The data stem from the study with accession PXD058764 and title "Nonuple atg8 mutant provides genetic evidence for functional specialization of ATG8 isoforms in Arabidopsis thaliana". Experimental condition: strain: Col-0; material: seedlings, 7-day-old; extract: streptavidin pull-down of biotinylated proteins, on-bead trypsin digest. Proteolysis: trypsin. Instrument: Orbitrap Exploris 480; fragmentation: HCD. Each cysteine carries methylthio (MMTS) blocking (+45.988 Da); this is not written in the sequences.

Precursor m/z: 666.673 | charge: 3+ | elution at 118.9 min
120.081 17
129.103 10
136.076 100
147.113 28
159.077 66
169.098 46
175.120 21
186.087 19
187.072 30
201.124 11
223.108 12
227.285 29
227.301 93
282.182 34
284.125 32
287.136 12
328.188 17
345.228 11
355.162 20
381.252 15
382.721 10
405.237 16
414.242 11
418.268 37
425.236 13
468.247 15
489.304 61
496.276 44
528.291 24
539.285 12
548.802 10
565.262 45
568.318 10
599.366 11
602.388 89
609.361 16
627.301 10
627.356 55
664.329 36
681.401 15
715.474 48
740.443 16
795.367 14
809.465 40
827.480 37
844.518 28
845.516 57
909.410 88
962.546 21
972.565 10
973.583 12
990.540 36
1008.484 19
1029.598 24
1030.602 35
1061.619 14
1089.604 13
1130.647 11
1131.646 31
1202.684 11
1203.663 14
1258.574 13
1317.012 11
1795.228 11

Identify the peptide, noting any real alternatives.
1. RIGSNVLSYVNMVCAGLR (0.99)

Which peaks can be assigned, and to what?
175.12 (y(1)) | 345.23 (y(3)) | 565.26 (y(5)) | 664.33 (y(6)) | 795.37 (y(7)) | 909.41 (y(8)) | 1008.48 (y(9)) | 1258.57 (y(11)) | 414.24 (b(4)) | 528.29 (b(5)) | 627.36 (b(6)) | 740.44 (b(7)) | 827.48 (b(8)) | 990.54 (b(9)) | 1089.60 (b(10)) | 1203.66 (b(11)) | 809.47 (b(8)-H2O) | 405.24 (b(8)-H2O²⁺) | 599.37 (a(6)) | 962.55 (a(9)) | 1061.62 (a(10)) | 136.08 (immonium Y)